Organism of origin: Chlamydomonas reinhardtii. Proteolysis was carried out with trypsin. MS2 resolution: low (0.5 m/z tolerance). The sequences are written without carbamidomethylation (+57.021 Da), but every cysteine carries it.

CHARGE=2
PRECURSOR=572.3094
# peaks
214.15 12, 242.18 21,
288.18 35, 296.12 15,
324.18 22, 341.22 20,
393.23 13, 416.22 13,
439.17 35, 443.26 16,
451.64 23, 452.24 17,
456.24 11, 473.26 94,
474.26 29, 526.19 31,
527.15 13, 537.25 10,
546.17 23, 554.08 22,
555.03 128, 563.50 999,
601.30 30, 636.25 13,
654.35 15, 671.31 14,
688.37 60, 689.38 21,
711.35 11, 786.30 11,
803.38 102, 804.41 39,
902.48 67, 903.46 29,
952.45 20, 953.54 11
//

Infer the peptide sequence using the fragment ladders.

Converting the precursor at m/z 572.3094 (2+) to neutral mass gives 1142.604 Da.

y series, C-terminal residue first, counted from water plus a proton (19.018):
y2 288.18: +269.16 = a gap, perhaps L/I + R
y3 416.22: +128.04 = K/Q
y4 473.26: +57.04 = G
y5 601.30: +128.04 = K/Q
y6 688.37: +87.07 = S
y7 803.38: +115.01 = D
y8 902.48: +99.10 = V
From the last y ion up to MH+: 241.13 = a gap, perhaps K/Q + L/I

That gives (241.13 Da)VDS(K/Q)G(K/Q)(269.16 Da); these steps do not settle the rest.

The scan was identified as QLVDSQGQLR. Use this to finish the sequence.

The gap of 241.13 is QL, calculated 241.143.
The gap of 269.16 is LR, calculated 269.185.
The peptide's calculated mass is 1142.604 Da.

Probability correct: 99%
Ion assignments:
b2 242.18
y2 288.18
b3-NH3 324.18
y3 416.22
b4-NH3 439.17
y8++ 451.64
y4 473.26
y4 isotope 474.26
b5-NH3 526.19
b5-NH3 isotope 527.15
precursor-H2O++ 563.50
y5 601.30
y6 688.37
y6 isotope 689.38
y7 803.38
y7 isotope 804.41
y8 902.48
y8 isotope 903.46